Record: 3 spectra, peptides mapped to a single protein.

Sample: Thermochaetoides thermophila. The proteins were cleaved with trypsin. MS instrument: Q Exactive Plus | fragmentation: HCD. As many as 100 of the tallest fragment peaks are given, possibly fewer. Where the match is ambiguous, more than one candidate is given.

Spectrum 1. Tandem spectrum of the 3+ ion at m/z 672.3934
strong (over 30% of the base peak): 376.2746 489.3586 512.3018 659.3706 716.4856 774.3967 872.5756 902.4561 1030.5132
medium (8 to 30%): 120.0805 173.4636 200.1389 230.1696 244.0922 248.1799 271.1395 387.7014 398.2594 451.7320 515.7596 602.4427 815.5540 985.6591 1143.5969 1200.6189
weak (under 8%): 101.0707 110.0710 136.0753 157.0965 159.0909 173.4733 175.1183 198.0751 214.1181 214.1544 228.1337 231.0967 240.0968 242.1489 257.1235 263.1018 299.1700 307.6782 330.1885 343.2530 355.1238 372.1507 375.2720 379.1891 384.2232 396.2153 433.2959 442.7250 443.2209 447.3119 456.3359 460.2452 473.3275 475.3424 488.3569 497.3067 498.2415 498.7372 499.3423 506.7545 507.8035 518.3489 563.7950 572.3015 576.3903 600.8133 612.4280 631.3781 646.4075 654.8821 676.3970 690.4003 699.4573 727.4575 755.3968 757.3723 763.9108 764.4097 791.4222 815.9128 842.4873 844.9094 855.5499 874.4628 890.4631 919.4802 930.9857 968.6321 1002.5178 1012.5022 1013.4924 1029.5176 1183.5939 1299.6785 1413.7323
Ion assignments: 376.2746 -> y1 +K(+229.16), 489.3586 -> y2 +I, 602.4427 -> y3 +I, 716.4856 -> y4 +N, 815.5540 -> y5 +V, 872.5756 -> y6 +G, 985.6591 -> y7 +L, 398.2594 -> b2 +(+229.16)-PA, 512.3018 -> b3 +N, 659.3706 -> b4 +F, 774.3967 -> b5 +D, 902.4561 -> b6 +Q, 1030.5132 -> b7 +Q, 1143.5969 -> b8 +L, 1200.6189 -> b9 +G, 1299.6785 -> b10 +V, 1413.7323 -> b11 +N, 699.4573 -> y4-NH3, 855.5499 -> y6-NH3, 968.6321 -> y7-NH3, 757.3723 -> b5-NH3, 1012.5022 -> b7-H2O, 1013.4924 -> b7-NH3, 1183.5939 -> b9-NH3, 631.3781 -> a4, 874.4628 -> a6, 1002.5178 -> a7, 157.0965 -> int GV, 200.1389 -> int NI-CO, 214.1181 -> int VN, 214.1544 -> int QL-CO, 228.1337 -> int NI, 242.1489 -> int QL, 244.0922 -> int DQ, 257.1235 -> int QQ, 263.1018 -> int FD, 271.1395 -> int GVN, 299.1700 -> int QLG, 372.1507 -> int DQQ, 384.2232 -> int LGVN, 101.0707 -> imm(Q), 120.0805 -> imm(F), 230.1696 -> intact tag
Potential peptides:
1) (+229.16)-PANFDQQLGVNIIK(+229.16) (99%)

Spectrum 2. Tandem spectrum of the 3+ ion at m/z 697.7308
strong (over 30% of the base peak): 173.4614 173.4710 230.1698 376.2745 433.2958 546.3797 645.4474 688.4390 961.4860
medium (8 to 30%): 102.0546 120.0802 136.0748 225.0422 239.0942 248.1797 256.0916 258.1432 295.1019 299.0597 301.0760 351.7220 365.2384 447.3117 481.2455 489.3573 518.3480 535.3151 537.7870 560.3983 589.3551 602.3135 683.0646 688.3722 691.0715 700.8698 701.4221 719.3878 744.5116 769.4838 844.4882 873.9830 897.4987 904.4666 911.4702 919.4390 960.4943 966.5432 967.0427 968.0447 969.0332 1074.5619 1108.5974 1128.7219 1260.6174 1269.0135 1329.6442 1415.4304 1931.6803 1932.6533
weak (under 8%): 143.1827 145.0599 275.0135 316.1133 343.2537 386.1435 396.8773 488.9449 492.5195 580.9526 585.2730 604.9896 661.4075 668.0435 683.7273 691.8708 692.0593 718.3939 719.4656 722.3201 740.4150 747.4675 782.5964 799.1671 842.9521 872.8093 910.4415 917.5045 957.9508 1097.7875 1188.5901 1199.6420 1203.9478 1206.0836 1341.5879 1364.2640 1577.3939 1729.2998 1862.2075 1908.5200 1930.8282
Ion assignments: 376.2745 -> y1 +K(+229.16), 433.2958 -> y2 +G, 546.3797 -> y3 +I, 645.4474 -> y4 +V, 744.5116 -> y5 +V, 589.3551 -> b3 +(+229.16)-M(+15.99)IV, 718.3939 -> b4 +E, 904.4666 -> b6 +N(+0.98)A, 961.4860 -> b7 +G, 1074.5619 -> b8 +L, 1260.6174 -> b10 +EG, 1329.6442 -> b11-H2O, 692.0593 -> precursor-NH3^3, 316.1133 -> int EN(+0.98)A, 102.0546 -> imm(E), 230.1698 -> intact tag
Potential peptides:
1) (+229.16)-M(+15.99)IVEN(+0.98)AGLEGSVVIGK(+229.16) (95%)

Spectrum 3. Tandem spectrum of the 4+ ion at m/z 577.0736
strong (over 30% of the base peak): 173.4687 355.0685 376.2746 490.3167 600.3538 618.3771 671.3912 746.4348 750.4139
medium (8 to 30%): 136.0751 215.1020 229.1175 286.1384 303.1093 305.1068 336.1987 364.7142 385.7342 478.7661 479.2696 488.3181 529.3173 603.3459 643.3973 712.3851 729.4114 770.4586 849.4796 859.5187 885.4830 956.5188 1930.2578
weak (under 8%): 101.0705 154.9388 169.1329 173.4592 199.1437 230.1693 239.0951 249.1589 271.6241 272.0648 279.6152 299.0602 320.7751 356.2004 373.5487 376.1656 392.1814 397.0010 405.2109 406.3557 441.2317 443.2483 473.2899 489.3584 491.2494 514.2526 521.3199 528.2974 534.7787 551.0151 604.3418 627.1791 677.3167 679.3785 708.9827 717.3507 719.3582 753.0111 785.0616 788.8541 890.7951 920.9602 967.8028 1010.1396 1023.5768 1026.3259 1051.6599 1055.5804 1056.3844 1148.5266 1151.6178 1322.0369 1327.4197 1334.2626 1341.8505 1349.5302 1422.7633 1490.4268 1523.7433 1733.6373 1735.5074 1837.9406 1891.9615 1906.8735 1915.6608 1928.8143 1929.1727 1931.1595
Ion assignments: 376.2746 -> y1 +K(+229.16), 490.3167 -> y2 +N, 618.3771 -> y3 +Q, 746.4348 -> y4 +Q, 859.5187 -> y5 +L, 1151.6178 -> y7 +EY, 529.3173 -> b3 +(+229.16)-GIQ(+0.98), 600.3538 -> b4 +A, 671.3912 -> b5 +A, 770.4586 -> b6 +V, 885.4830 -> b7 +D, 956.5188 -> b8 +A, 1055.5804 -> b9 +V, 473.2899 -> y2-NH3, 729.4114 -> y4-NH3, 643.3973 -> a5, 286.1384 -> int AVD, 392.1814 -> int VEY, 405.2109 -> int YLQ, 491.2494 -> int VVEY, 101.0705 -> imm(Q), 136.0751 -> imm(Y), 230.1693 -> intact tag
Potential peptides:
1) (+229.16)-GIQ(+0.98)AAVDAVVEYLQQNK(+229.16) (95%)

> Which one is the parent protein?
Mitochondrial heat shock protein 60-like protein (CTHT_0006080, G0RYB3, Chaetomium thermophilum).

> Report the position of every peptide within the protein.
GIQAAVDAVVEYLQQNK (145-161), PANFDQQLGVNIIK (459-472), MIVENAGLEGSVVIGK (481-496).

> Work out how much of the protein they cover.
That is 47 of 575 residues, so 8%.